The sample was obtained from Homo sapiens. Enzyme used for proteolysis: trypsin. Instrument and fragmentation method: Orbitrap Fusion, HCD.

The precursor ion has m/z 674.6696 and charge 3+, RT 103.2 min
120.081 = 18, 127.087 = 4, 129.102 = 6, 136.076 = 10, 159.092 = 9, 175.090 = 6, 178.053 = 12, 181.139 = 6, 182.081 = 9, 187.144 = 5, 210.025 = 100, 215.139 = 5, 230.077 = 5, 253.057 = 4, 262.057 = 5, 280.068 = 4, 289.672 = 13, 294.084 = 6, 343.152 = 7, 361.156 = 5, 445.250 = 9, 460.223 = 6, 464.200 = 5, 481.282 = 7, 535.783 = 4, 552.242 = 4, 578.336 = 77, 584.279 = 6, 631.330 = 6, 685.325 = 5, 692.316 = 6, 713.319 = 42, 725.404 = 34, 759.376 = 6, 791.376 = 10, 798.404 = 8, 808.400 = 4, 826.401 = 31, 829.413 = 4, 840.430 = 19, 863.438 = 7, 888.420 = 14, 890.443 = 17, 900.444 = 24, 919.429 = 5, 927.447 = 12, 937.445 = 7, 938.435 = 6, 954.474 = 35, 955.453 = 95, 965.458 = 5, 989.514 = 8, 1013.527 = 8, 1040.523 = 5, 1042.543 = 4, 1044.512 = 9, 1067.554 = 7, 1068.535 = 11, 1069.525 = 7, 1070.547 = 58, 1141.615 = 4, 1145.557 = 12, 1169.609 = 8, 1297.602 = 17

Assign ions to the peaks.
- 181.139: y(1) +R(+6.02)
- 481.282: y(4) +QTA
- 578.336: y(5) +P
- 289.672: y(5)(2+)
- 725.404: y(6) +F
- 840.430: y(7) +D
- 954.474: y(8) +N
- 1067.554: y(9) +I
- 584.279: b(4)
- 713.319: b(5) +E
- 826.401: b(6) +L
- 955.453: b(7) +E
- 1068.535: b(8) +I
- 1297.602: b(10) +ND
- 808.400: b(6)-H2O
- 937.445: b(7)-H2O
- 685.325: a(5)
- 798.404: a(6)
- 927.447: a(7)
- 230.077: int. ND
- 120.081: imm. F
- 136.076: imm. Y

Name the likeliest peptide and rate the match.
R(+6.02)YEEELEINDFPQTAR(+6.02)
P(correct): 0.99